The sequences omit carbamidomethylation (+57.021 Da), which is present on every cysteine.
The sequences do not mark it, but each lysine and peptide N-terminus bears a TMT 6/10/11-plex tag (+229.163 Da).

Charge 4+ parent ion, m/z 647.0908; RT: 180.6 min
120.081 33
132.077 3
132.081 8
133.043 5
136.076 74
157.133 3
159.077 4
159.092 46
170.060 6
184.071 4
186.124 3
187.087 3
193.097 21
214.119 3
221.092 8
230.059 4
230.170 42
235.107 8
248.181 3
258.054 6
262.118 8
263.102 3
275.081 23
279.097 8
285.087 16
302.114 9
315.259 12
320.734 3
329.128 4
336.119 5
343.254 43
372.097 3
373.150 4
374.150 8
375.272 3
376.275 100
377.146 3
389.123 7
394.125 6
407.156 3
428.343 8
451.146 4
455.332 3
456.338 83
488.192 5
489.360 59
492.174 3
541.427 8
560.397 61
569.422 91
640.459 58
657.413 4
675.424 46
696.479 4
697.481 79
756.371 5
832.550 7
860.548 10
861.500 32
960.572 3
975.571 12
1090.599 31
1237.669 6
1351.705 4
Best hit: LLLAGYDDFNCNVWDALK
Posterior probability: 99%
Mass error: -2.3 ppm
Explained intensity: 93%
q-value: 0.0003
Protein match: Guanine nucleotide-binding protein G(I)/G(S)/G(T) subunit beta-1 (GNB1, P62873)
Organism: Homo sapiens
Residues whose order the peaks leave open: C11-N12
Assigned peaks: imm(F) (120.081), imm(C(cam)) (133.043), imm(Y) (136.076), imm(W) (159.092), internal-NV-CO (186.124), internal-GY-CO (193.097), internal-NV (214.119), internal-GY (221.092), tag ion (230.170), internal-DF-CO (235.107), internal-FN (262.118), internal-DF (263.102), internal-NC (275.081), internal-YD (279.097), internal-WD (302.114), a1 (315.259), internal-GYD (336.119), b1 (343.254), internal-WDA (373.150), internal-CNV (374.150), y1 (376.275), internal-DFN (377.146), internal-NCN (389.123), internal-YDD (394.125), internal-AGYD (407.156), a2 (428.343), internal-GYDD (451.146), b2 (456.338), internal-NCNV (488.192), y2 (489.360), internal-DDFN (492.174), a3 (541.427), y3 (560.397), b3 (569.422), b4 (640.459), y4-H2O (657.413), y4 (675.424), b5 (697.481), a6 (832.550), b6 (860.548), y5 (861.500), y6 (960.572), b7 (975.571), b8 (1090.599), b9 (1237.669), b10 (1351.705)

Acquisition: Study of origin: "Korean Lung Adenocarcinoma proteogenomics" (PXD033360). The sample analysed here came from Homo sapiens. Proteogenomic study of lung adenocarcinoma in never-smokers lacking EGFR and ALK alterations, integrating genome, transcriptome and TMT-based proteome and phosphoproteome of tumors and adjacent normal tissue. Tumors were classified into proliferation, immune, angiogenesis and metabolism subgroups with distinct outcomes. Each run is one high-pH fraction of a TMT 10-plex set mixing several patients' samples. Sample details: material: lung tissue; clinical group: never-smoker lung adenocarcinoma without EGFR or ALK alteration; extract: tryptic peptides, high-pH reversed-phase fraction, global proteome; fraction: 18. The peptides result from digestion with trypsin. Precursors were fragmented using HCD; instrument: Q Exactive.